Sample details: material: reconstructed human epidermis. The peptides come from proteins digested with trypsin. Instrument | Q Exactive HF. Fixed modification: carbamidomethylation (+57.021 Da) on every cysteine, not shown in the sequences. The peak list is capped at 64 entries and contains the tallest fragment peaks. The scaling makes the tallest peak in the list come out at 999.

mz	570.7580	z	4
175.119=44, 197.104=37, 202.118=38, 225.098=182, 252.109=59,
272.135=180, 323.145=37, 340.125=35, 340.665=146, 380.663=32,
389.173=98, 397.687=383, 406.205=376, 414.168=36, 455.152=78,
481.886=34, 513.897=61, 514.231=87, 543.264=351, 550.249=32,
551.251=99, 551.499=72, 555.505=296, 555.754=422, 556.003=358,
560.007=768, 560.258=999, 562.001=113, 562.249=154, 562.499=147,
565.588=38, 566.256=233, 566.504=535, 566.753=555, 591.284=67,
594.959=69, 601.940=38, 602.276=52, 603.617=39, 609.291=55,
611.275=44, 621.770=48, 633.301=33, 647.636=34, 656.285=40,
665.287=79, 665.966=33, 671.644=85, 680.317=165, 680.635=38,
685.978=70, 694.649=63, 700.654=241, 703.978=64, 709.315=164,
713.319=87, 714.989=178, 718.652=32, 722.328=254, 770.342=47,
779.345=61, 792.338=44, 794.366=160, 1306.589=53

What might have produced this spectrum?
HSDDSERLSGSASR[+0.9840]NHHGSSR
Assignment confidence: high, 90%

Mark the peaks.
parent-NH3++++ iso1 (566.75), parent-NH3++++ (566.50), y7++ (397.69), y4 (406.21), y5 (543.26), parent-H2O++++ (566.26), b2 (225.10), y5++ (272.14), y20+++ (714.99), y6 (680.32), y7 (794.37), y6++ (340.67), b9++ (514.23), b13++ (665.29), b4 (455.15), y19+++ (685.98), y17+++ (609.29), b12++ (621.77), y1 (175.12), b15-NH3++ (792.34), b13-H2O++ (656.29), a2 (197.10), b7++ (414.17), b3 (340.13), y18+++ (647.64)

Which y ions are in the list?
y1, y4, y5, y6, y7, y17, y18, y19 and y20.

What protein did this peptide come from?
Filaggrin (FLG, P20930), residues 1279 to 1299.

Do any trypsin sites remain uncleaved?
1 skipped, after R7.